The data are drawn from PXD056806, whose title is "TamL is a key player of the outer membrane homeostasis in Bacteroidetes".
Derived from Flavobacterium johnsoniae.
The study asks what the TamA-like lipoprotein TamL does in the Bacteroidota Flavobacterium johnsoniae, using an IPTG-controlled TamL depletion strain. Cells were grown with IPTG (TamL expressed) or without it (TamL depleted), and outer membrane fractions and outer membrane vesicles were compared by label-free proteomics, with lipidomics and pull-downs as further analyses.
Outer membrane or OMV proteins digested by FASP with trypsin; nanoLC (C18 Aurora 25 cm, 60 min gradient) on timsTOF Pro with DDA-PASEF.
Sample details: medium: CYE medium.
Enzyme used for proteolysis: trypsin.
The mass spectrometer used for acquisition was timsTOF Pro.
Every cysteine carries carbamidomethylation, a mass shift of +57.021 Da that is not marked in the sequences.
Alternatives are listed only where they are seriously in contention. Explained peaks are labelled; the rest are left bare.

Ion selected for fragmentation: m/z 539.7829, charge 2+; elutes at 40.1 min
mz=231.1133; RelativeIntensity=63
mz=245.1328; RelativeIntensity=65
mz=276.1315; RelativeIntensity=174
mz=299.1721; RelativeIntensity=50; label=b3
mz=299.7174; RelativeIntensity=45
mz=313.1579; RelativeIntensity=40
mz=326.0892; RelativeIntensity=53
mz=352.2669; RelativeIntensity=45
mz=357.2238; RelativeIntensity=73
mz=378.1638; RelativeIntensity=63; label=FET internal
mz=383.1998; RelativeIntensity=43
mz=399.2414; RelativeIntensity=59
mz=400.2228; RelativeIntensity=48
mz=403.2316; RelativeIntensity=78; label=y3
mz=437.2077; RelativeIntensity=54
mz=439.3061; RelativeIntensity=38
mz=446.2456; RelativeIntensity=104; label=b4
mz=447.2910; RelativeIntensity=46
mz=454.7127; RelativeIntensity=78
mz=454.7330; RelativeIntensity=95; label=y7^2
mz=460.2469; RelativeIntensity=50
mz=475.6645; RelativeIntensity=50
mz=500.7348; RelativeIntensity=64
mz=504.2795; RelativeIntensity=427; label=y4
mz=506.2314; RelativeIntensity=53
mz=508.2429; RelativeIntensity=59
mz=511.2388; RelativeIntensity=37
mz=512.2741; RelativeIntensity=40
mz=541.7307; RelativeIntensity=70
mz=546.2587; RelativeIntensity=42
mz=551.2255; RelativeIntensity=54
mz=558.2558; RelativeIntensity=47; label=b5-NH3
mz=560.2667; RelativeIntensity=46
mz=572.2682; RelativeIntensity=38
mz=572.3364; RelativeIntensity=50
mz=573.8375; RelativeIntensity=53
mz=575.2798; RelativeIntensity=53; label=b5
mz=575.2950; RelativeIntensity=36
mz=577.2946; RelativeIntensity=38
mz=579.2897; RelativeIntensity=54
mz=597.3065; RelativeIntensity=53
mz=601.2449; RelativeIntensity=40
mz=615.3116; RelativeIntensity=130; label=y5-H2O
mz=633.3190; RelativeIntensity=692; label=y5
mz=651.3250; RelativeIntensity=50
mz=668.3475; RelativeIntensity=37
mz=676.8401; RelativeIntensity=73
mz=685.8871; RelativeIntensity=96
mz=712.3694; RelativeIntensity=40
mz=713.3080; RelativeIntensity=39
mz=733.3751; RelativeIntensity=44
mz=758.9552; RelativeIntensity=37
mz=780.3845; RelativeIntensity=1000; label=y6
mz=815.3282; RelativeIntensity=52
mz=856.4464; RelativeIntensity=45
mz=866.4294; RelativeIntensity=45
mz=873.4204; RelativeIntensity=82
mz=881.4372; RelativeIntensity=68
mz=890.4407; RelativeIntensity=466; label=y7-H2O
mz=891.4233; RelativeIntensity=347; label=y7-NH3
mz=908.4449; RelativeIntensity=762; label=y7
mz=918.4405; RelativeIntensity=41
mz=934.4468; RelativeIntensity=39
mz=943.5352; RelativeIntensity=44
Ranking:
1. GIQFETVER (0.99)
PTMs: none
Calculated monoisotopic mass: 1077.5455 Da
Error: +5.3 ppm
Matched intensity: 62%
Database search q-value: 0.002
Source protein: DNA ligase (ligA, A5FE87)
Location: 575-583
Specificity: one end was not made by the enzyme